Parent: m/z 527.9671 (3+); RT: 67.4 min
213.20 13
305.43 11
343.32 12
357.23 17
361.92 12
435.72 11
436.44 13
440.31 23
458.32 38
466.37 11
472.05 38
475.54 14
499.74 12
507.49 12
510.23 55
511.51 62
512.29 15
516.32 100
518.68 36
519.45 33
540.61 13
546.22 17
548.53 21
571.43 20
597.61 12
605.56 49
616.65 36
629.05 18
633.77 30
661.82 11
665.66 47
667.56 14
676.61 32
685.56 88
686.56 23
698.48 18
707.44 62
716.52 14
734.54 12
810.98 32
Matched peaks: {"357.23": "y3", "458.32": "y4", "571.43": "y5", "343.32": "y6++", "475.54": "y8++", "518.68": "y9++", "629.05": "y11++", "213.20": "b2", "546.22": "b5", "734.54": "b7", "661.82": "b12++", "440.31": "y4-H2O or b8-H2O++", "685.56": "y6 or y12++"}
Candidates, best first:
- VLLGYSTYNLTPIK: 99%
Modified residues: none
Chemical formula: C75H120N16O21
Monoisotopic mass: 1580.8814 Da
Mass error: -1.2 ppm
Share of listed intensity explained: 29%
Bonds covered: 10 of 13
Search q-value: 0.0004
Residues whose order the peaks leave open: V1-L2, G4-Y5, I13-K14

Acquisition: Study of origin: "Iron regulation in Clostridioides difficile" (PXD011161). Species sampled: Clostridioides difficile 050-P50-2011. The sample: material: cells (cytoplasmic proteome); genotype: wild type; treatment: high iron; dose: 15 µM iron; time: exponential growth phase; medium: Clostridium difficile minimal medium (CDMM). Enzyme: trypsin. Spectra were acquired by CID fragmentation; the instrument was LTQ Orbitrap Elite. Fragment m/z values are accurate only to about 0.5.